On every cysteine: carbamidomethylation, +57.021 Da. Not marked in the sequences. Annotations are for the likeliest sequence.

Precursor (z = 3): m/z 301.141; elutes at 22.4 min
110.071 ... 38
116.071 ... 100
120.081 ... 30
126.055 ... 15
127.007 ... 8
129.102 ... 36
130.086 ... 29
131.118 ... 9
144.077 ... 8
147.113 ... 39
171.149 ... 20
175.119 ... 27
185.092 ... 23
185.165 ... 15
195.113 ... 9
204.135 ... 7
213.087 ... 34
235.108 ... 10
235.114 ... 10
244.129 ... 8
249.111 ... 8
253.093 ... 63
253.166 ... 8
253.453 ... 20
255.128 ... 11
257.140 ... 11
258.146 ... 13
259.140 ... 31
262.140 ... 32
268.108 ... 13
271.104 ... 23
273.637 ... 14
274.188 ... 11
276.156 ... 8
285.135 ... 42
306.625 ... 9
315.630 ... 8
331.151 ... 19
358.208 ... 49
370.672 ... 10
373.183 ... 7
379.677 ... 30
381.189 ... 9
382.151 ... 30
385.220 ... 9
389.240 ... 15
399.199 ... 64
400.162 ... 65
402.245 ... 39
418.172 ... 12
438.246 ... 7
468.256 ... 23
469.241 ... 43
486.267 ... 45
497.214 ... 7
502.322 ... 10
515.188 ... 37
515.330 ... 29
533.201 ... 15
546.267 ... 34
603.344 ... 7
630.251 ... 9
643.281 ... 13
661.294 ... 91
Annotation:
ion	m/z
y1 +K	147.113
y2 +D	262.140
y3 +H	399.199
y4 +F	546.267
y4^2	273.637
y5 +D	661.294
y5^2	331.151
y6^2 +P	379.677
y6^3	253.453
y1-H2O	129.102
y1-NH3	130.086
y2-H2O	244.129
y3-H2O	381.189
y5-H2O	643.281
y6-H2O^2	370.672
a1	116.071
internal DFH	400.162
internal PDFH	497.214
internal DFHD	515.188
Imm-H	110.071
Imm-F	120.081
Proposed peptide: [Acetyl]-TPDFHDK
Assignment confidence: 0.99
Formula: C40H56N10O14
Theoretical neutral mass: 900.3977 Da
Matched intensity: 47%
Cleavages seen: 6 of 6
From protein: Cytochrome c oxidase subunit 7B, mitochondrial (COX7B, P24311)
Location: 30-36
Organism: Homo sapiens
Precursor neutral mass: 900.401 Da

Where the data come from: The material is from Homo sapiens. Conditions of this sample: clinical group: histologically normal; time: adult; material: heart; extract: SDS-PAGE gel protein fractionation; method: gel fractionation, LTQ Orbitrap Elite; fraction: 23. The digest was prepared with trypsin. Fragmentation = HCD.